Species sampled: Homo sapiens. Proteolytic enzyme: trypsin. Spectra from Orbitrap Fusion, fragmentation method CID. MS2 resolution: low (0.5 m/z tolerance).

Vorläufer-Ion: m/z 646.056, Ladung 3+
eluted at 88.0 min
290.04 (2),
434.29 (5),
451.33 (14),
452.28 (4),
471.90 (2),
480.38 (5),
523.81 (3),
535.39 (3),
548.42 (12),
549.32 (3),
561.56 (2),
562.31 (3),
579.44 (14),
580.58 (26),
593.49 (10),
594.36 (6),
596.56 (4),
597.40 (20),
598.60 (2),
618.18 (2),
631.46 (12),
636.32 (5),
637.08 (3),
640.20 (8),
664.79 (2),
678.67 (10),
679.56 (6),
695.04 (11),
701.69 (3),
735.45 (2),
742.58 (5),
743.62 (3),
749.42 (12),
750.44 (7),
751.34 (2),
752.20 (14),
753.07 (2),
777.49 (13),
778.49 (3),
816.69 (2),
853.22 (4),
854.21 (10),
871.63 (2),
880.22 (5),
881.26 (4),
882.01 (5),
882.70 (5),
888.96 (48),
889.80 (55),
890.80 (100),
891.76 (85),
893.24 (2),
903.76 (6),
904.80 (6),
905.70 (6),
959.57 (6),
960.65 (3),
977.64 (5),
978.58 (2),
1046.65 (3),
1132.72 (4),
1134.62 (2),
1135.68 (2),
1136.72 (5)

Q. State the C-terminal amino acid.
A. Lysine (K).

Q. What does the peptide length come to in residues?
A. Residue count: 12.

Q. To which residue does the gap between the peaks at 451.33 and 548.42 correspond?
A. The difference is 97.09, which corresponds to proline (P), residue mass 97.05.

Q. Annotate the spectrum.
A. {"y1": 451.33, "y2": 548.42, "y7": 1046.65, "y7^2+": 523.81, "y8^2+": 580.58, "y10^2+": 701.69, "y11^2+": 752.20, "b2": 535.39, "b4": 777.49, "b6": 977.64, "b10^2+": 695.04, "b8-H2O^2+": 579.44, "a4": 749.42, "precursor-H2O^3+": 640.20, "y1 iso1": 452.28, "y2 iso1": 549.32, "b4 iso1": 778.49, "b6 iso1": 978.58}

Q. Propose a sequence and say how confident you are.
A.
1. (tmtpro)-ETIELSPTGRPK(tmtpro) | 99%